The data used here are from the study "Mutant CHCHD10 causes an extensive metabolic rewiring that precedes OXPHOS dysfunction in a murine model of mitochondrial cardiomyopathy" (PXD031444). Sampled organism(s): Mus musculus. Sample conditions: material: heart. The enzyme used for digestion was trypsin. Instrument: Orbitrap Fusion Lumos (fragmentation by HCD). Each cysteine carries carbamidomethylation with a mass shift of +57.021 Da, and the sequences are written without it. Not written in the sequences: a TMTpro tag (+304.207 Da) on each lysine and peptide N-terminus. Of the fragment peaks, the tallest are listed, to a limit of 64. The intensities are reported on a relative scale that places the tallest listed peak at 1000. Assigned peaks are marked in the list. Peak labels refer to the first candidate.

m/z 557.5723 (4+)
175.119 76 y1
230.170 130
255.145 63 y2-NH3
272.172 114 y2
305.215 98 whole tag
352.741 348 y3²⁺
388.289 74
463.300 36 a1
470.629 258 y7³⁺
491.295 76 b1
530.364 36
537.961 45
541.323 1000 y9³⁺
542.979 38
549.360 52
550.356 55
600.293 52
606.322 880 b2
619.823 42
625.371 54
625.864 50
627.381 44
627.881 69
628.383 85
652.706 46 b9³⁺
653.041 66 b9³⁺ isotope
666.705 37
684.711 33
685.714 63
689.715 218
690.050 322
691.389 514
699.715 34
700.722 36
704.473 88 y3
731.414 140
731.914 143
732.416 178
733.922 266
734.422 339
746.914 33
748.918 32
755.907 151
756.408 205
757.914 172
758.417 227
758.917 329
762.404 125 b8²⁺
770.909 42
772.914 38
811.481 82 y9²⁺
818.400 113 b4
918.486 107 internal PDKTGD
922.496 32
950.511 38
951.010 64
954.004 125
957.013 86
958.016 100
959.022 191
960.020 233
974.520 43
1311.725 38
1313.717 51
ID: WDPDKTGDKPR (99%)
Mass error: +1.0 ppm | Cleavages seen: 6 of 10 | Species: Mus musculus | Observed mass: 2226.260 Da | Order not fixed by the main ion series: P3-D4, K5-D8